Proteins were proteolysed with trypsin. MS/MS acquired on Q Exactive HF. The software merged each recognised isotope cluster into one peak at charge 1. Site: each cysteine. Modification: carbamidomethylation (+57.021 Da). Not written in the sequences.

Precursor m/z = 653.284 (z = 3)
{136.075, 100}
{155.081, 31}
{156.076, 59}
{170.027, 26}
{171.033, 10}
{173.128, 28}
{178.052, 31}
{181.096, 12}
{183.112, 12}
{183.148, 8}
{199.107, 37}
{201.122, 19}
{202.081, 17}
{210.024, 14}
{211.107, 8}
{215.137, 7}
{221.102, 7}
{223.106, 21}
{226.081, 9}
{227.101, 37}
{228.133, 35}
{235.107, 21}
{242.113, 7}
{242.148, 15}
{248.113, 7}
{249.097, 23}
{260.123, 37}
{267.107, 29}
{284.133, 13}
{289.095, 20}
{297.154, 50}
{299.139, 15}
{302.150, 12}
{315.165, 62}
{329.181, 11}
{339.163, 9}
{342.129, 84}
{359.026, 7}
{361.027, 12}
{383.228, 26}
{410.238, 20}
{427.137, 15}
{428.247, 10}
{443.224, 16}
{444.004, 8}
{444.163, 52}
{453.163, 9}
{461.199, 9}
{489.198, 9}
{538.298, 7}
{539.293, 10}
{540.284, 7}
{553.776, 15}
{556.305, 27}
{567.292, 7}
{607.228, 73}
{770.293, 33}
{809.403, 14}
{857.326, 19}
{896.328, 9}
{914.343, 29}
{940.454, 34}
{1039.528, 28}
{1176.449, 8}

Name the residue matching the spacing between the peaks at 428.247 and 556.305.
For a gap of 128.058, the match is glutamine (Q), with residue mass 128.059.

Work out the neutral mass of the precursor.
Result 1956.830 Da; calc: (m/z − 1.00728) × 3.

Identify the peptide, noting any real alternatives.
INSLQPEDFGSYYCQH
Chance of being right: 0.99

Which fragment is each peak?
Y immonium 136.075, y1 156.076, internal SL-CO 173.128, internal SL-H2O 183.112, internal PE-CO 199.107, internal SL 201.122, internal NS 202.081, b2-NH3 211.107, internal PE 227.101, b2 228.133, internal LQ 242.148, y2-NH3 267.107, y2 284.133, internal CQ 289.095, b3-H2O 297.154, b3 315.165, internal SLQ 329.181, internal PED 342.129, b4-H2O 410.238, y3-NH3 427.137, b4 428.247, internal NSLQ 443.224, y3 444.163, internal PEDF 489.198, b5-H2O 538.298, b5-NH3 539.293, b5 556.305, y4 607.228, y5 770.293, y6 857.326, y7-H2O 896.328, y7 914.343, y9 1176.449